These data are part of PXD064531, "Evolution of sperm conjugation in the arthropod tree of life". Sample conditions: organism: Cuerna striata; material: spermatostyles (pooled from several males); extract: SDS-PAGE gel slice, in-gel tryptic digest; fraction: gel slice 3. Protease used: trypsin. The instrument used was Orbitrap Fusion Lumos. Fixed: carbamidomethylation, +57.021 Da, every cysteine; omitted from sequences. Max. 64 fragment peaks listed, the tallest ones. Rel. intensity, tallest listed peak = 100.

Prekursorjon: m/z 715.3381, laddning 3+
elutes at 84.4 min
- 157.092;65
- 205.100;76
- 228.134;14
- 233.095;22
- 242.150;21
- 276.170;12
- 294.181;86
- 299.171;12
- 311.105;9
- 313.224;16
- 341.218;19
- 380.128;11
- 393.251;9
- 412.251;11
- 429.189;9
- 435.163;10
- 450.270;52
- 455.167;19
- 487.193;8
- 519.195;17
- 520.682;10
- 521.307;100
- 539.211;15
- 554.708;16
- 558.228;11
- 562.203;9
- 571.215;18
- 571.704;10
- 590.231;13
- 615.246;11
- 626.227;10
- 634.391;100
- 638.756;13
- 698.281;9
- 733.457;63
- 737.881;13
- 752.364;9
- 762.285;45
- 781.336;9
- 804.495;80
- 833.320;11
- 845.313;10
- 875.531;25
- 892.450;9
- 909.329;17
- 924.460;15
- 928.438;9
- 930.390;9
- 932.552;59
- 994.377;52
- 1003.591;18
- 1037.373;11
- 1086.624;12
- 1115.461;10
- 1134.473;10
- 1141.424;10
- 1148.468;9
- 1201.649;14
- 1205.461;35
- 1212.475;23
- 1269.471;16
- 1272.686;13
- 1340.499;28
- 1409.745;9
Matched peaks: [(634.391, "y(6)"), (521.307, "y(5)"), (294.181, "y(2)"), (804.495, "y(8)"), (205.100, "a(2)"), (733.457, "y(7)"), (932.552, "y(10)"), (450.270, "y(4)"), (994.377, "b(8)"), (1205.461, "b(11)-CH4SO"), (1340.499, "b(12)"), (875.531, "y(9)"), (233.095, "b(2)"), (242.150, "int. AAV"), (341.218, "int. VIAG"), (571.215, "b(9)++"), (1003.591, "y(11)"), (1269.471, "b(11)"), (228.134, "int. AGV"), (1201.649, "y(13)-CH4SO"), (1272.686, "y(14)-CH4SO"), (299.171, "int. GAAV"), (1086.624, "y(12)-CH4SO"), (276.170, "y(2)-H2O"), (380.128, "b(3)"), (626.227, "b(11)-H2O++"), (1409.745, "y(15)-CH4SO"), (562.203, "b(9)-H2O++"), (429.189, "int. YQH"), (311.105, "int. M(ox)Y"), (393.251, "y(3)")]
Sequences that fit:
- TMM(ox)YQHADM(ox)AGAAVIAGVFK (prob. 98%)
Modified residues: oxidation on M3 and oxidation on M9
Chemical formula: C93H146N24O28S3
Mass error: +1.1 ppm
Explained intensity: 68%
Backbone bonds with an ion: 13 of 19
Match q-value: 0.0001
Stretches of unproven order: T1-M2, Y4-D8, F19-K20